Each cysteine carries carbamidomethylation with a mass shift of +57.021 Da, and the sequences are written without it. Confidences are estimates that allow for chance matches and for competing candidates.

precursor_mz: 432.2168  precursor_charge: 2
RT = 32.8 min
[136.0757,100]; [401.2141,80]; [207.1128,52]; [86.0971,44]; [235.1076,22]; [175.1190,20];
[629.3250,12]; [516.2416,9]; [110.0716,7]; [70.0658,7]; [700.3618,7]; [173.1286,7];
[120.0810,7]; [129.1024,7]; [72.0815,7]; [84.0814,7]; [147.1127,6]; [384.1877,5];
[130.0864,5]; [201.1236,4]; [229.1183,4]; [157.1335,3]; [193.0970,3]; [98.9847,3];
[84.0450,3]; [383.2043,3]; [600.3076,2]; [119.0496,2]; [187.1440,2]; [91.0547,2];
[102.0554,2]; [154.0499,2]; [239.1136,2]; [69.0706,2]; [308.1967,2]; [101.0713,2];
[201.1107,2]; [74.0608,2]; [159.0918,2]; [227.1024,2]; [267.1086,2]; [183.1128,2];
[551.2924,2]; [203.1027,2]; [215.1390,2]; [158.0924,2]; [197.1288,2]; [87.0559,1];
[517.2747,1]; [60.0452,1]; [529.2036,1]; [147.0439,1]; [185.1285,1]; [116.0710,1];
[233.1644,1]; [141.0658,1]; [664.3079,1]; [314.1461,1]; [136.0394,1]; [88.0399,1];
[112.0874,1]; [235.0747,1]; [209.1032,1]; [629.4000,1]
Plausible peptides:
* YAIDPER - 99%
PTMs: none
Formula: C38H58N10O13
Calculated mass: 862.4185 Da
Mass error: +0.7 ppm
Organism: Dicentrarchus labrax
Order not fixed by the main ion series: P5-E6
What each peak is: 70.0658 [imm. P], 84.0450 [imm. E-H2O], 86.0971 [imm. L/I], 88.0399 [imm. D], 102.0554 [imm. E], 112.0874 [imm. R-NH3], 136.0757 [imm. Y], 157.1335 [internal AI-CO], 158.0924 [y1-NH3+], 175.1190 [y1+], 185.1285 [internal AI], 201.1236 [internal ID-CO], 207.1128 [a2+], 227.1024 [internal PE], 229.1183 [internal ID], 235.1076 [b2+], 383.2043 [y3-H2O+], 384.1877 [y3-NH3+], 401.2141 [y3+], 516.2416 [y4+], 629.3250 [y5+], 700.3618 [y6+]

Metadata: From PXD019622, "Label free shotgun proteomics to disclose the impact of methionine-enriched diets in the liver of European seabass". Sample species: Dicentrarchus labrax. Sample details: material: liver; time: 85 days of feeding. Peptides were produced with trypsin as the protease. These spectra were measured on Q Exactive.